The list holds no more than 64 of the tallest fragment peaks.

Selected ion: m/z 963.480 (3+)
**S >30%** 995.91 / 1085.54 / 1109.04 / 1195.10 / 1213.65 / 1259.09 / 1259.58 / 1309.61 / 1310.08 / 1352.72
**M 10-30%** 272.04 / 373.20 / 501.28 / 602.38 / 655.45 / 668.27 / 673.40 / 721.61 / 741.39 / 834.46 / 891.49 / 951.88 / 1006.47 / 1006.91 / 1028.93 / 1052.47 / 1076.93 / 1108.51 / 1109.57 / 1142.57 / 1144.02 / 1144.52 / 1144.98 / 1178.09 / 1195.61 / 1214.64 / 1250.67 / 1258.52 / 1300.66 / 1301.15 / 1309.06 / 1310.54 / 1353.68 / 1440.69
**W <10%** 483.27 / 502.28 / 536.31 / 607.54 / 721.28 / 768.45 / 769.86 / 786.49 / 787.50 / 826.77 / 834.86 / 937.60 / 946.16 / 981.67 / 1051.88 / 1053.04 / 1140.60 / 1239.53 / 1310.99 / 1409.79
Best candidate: (tmtpro)-VEGSDGTTSTLSFENC(cam)IIATGATPR
Chance of being right: 90%
Other contenders: none in contention
Calculated mass: 2887.4194 Da
Share of listed intensity explained: 39%
Bonds covered: 9 of 24
Organism: Streptomyces formicae
Order taken from the database: V1-T10, S12-C16, G21-A22, P24-R25
Explained peaks:
mz,ion
272.04,y2
373.20,y3
483.27,y5-18
501.28,y5
502.28,y5 isotope
602.38,y6
655.45,y7-18
673.40,y7
768.45,y8-18
786.49,y8
995.91,b16^2+
1052.47,b17^2+
1108.51,b18^2+
1144.52,b19^2+
1239.53,b10
1259.09,b22^2+
1309.61,b23^2+
1352.72,b11
1353.68,b11 isotope

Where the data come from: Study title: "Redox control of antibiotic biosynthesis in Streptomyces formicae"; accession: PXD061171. The sample was prepared from Streptomyces formicae. The sample: material: whole-cell biomass; medium: SFM agar; time: 5 days growth. Digestion protease: trypsin. Instrument: Orbitrap Eclipse; fragmentation: CID. Fragment tolerance: 0.5 m/z.